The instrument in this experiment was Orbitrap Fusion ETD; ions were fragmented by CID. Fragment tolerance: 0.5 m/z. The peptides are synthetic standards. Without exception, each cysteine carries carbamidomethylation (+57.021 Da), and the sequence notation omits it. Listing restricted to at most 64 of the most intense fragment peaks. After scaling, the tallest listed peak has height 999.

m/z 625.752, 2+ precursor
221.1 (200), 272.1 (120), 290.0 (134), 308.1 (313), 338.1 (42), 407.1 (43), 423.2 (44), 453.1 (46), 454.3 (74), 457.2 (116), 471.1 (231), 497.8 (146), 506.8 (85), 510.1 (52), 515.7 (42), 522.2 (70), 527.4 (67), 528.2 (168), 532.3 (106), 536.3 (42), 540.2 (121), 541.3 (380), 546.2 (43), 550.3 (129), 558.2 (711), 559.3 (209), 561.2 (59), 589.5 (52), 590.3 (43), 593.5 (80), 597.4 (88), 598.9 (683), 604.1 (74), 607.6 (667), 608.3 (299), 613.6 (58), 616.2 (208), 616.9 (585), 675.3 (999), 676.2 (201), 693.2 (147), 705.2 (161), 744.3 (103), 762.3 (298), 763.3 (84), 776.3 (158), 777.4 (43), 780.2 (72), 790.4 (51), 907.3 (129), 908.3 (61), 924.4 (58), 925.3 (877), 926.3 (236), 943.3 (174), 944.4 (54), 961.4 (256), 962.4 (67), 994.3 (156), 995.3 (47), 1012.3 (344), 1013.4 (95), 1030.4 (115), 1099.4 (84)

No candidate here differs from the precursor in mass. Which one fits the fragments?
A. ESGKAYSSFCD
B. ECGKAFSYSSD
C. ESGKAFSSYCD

Choose B, ECGKAFSYSSD. Totals of matched b and y ions: 3 for A, 16 for B and 3 for C.

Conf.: 99%
Matched peaks: 221.1 is y(2)+, 272.1 is b(2)-H2O+, 290.0 is b(2)+, 308.1 is y(3)+, 453.1 is y(4)-H2O+, 457.2 is b(4)-H2O+, 471.1 is y(4)+, 515.7 is b(9)++, 528.2 is b(5)-H2O+, 540.2 is y(5)-H2O+, 546.2 is b(5)+, 558.2 is y(5)+, 559.3 is y(5)+ M+1, 561.2 is y(10)++, 616.9 is parent-H2O++, 675.3 is b(6)-H2O+, 693.2 is b(6)+, 705.2 is y(6)+, 762.3 is b(7)-H2O+, 776.3 is y(7)+, 777.4 is y(7)+ M+1, 780.2 is b(7)+, 925.3 is b(8)-H2O+, 943.3 is b(8)+, 961.4 is y(9)+, 962.4 is y(9)+ M+1, 1012.3 is b(9)-H2O+, 1030.4 is b(9)+, 1099.4 is b(10)-H2O+